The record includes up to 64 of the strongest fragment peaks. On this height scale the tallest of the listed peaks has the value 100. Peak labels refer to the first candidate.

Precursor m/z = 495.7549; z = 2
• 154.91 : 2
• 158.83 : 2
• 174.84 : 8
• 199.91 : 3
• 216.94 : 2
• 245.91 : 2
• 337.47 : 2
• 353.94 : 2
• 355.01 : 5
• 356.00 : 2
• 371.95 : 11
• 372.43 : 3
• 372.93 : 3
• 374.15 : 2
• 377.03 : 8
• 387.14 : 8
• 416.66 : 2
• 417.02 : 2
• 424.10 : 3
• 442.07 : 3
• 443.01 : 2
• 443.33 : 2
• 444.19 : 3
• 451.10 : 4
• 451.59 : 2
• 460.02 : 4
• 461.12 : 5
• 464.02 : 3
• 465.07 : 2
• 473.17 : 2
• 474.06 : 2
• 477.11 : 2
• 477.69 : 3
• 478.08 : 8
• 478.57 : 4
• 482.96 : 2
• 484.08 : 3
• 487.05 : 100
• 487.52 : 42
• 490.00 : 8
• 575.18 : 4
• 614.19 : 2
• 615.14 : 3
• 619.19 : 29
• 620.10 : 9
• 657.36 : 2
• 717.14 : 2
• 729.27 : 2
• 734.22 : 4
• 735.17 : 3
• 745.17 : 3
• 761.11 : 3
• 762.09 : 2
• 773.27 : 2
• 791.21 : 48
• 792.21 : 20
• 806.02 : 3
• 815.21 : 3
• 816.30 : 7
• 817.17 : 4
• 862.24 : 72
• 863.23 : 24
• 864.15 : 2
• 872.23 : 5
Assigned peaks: y1 +R at 174.84 | y3 +MA at 377.03 | y4 +I at 490.00 | y5 +E at 619.19 | y6 +D at 734.22 | y7 +G at 791.21 | y8 +A at 862.24 | b2 +KA at 199.91 | b4 +GD at 371.95 | b6 +EI at 614.19 | b7 +M at 745.17 | b8 +A at 816.30 | y7-18 at 773.27 | y7-18(2+) at 387.14 | b4-17 at 355.01 | b5-17 at 484.08 | prec-17(2+) at 487.52 | b4-17 iso1 at 356.00 | y5 iso1 at 620.10 | y7 iso1 at 792.21 | b8 iso1 at 817.17 | y8 iso1 at 863.23
Rank 1: KAGDEIMAR 99%
PTMs: none; Molecular formula: C40H71N13O14S; Calculated mass: 989.4964 Da; Error: -1.2 ppm; Explained intensity: 61%; Bond coverage: 8 of 8; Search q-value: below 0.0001; Order not shown by the fragments: none

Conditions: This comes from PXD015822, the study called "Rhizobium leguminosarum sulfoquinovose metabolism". Sample species: Rhizobium cf. leguminosarum. Conditions of this sample: material: whole cell lysate; treatment: sulfoquinovose. Protease for the digest: trypsin. Instrument and fragmentation method: LTQ Orbitrap Elite, CID. Fragment masses are of low resolution, good to about 0.5 m/z.